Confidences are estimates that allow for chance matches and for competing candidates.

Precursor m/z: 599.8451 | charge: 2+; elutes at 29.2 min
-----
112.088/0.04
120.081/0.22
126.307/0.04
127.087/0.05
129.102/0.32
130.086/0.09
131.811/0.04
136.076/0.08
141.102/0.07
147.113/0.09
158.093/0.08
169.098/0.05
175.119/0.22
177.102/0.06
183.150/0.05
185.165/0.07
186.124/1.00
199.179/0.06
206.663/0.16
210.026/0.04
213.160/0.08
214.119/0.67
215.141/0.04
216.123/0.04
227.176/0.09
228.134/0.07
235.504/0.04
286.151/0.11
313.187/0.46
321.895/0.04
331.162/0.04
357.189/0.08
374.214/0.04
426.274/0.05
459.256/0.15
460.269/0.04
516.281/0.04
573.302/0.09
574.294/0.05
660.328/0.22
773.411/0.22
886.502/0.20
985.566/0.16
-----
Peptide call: NVVLLSGGPGTGK
Conf.: 0.99
PTMs: none; Molecular formula: C52H91N15O17; Error: +3.3 ppm; Matched intensity: 70%; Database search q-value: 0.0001; Organism: Pyrococcus furiosus; Neutral mass: 1197.676 Da; Residues the ladder does not order: N1-V2, P9-G12
Annotation: y(1)+ (147.113) | y(5)+ (459.256) | y(6)+ (516.281) | y(7)+ (573.302) | y(8)+ (660.328) | y(9)+ (773.411) | y(10)+ (886.502) | y(11)+ (985.566) | b(2)+ (214.119) | b(3)+ (313.187) | b(4)+ (426.274) | y(1)-H2O+ (129.102) | y(1)-NH3+ (130.086) | a(2)+ (186.124) | int VL-CO (185.165) | int LL-CO (199.179) | int VL (213.160) | int LL (227.176)

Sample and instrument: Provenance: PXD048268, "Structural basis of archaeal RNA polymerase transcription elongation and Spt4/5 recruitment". Derived from Pyrococcus furiosus. His-tag pulldown on MagneHis beads from lysed cells, acetone precipitation, SDS-PAGE with 23 gel slices, in-gel trypsin digestion, C18 nanoLC, Q Exactive HF DDA Top30; Mascot-merged results per lane. Sample details: material: His-tag affinity eluate from cell lysate; genotype: His-tagged rpoD (RNA polymerase subunit D); treatment: pulldown bait: His-tagged RNA polymerase; time: 12 hours growth; medium: half-strength SME with yeast extract, peptone, pyruvate; setting: 95 °C, anaerobic. Digestion: trypsin. Spectrometer: Q Exactive HF.